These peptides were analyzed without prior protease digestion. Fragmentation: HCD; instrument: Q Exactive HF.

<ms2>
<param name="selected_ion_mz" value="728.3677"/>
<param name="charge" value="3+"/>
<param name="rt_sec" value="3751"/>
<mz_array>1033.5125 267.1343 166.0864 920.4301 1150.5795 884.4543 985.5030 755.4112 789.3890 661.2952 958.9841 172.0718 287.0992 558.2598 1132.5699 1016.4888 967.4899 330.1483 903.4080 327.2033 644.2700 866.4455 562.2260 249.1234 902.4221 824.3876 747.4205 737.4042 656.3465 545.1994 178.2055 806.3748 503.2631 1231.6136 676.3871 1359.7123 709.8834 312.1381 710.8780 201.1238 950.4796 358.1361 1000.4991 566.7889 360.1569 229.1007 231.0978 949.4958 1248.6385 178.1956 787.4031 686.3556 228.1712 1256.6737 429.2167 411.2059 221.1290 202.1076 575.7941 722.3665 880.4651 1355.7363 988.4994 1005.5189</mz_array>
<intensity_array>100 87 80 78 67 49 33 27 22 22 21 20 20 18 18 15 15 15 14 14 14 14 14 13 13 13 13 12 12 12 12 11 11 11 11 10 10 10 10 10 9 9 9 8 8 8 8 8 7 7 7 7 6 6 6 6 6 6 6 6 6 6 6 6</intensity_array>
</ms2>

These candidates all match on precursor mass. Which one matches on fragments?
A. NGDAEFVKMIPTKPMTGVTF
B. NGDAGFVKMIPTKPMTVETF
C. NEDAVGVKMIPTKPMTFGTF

B
For the b and y ions, the match counts are 7 for A, 16 for B and 3 for C.

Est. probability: 99%
Peak identities: 166.0864 y1; 172.0718 b2; 201.1238 internal TV; 228.1712 internal VK; 229.1007 internal PM; 231.0978 internal ET; 249.1234 y2-H2O; 267.1343 y2; 287.0992 b3; 312.1381 internal PMT-H2O; 327.2033 internal PTK; 330.1483 internal PMT; 358.1361 b4; 429.2167 internal PMTV; 545.1994 b6-NH3; 558.2598 internal PMTVE; 562.2260 b6; 566.7889 y10-H2O^2+; 575.7941 y10^2+; 644.2700 b7-NH3; 656.3465 internal PTKPMT; 661.2952 b7; 722.3665 precursor-H2O^3+; 789.3890 b8; 806.3748 y7-H2O; 824.3876 y7; 902.4221 b9-H2O; 903.4080 b9-NH3; 920.4301 b9; 950.4796 b18-NH3^2+; 958.9841 b18^2+; 1000.4991 b19-H2O^2+; 1005.5189 a10; 1016.4888 b10-NH3; 1033.5125 b10; 1132.5699 y10-H2O; 1150.5795 y10; 1231.6136 b12; 1359.7123 b13